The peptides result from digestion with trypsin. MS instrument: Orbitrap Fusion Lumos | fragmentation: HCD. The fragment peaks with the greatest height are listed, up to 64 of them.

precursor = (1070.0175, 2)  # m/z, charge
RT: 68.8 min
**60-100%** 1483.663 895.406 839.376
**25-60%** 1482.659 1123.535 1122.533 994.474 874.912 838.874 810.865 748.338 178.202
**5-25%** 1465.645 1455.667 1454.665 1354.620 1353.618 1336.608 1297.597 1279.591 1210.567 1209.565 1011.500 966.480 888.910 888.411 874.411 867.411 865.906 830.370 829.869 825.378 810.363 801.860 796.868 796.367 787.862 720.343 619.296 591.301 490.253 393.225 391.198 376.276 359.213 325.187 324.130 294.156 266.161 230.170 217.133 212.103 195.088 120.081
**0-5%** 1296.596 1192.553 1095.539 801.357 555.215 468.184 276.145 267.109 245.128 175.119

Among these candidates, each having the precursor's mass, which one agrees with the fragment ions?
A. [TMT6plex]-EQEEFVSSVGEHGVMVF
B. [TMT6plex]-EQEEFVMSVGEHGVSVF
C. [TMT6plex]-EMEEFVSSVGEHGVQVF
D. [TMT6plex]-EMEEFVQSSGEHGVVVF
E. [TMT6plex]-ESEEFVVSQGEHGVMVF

D ([TMT6plex]-EMEEFVQSSGEHGVVVF). In terms of matched b and y ions, the counts are 1 for A, 3 for B, 7 for C, 14 for D and 1 for E.

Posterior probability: 99%
Matched peaks:
120.081: imm F
195.088: int(HG)
230.170: whole tag
267.109: int(EH)
294.156: int(HGV)
324.130: int(GEH)
359.213: b1
393.225: int(HGVV)
490.253: b2
591.301: a3
619.296: b3
720.343: a4
748.338: b4
801.357: b12-H2O^2
810.363: b12^2
829.869: b13-H2O^2
838.874: b13^2
867.411: a5
888.411: b14^2
888.910: b14^2+i
895.406: b5
966.480: a6
994.474: b6
1122.533: b7
1123.535: b7+i
1209.565: b8
1210.567: b8+i
1296.596: b9
1353.618: b10
1354.620: b10+i
1454.665: a11
1465.645: b11-NH3
1482.659: b11
1483.663: b11+i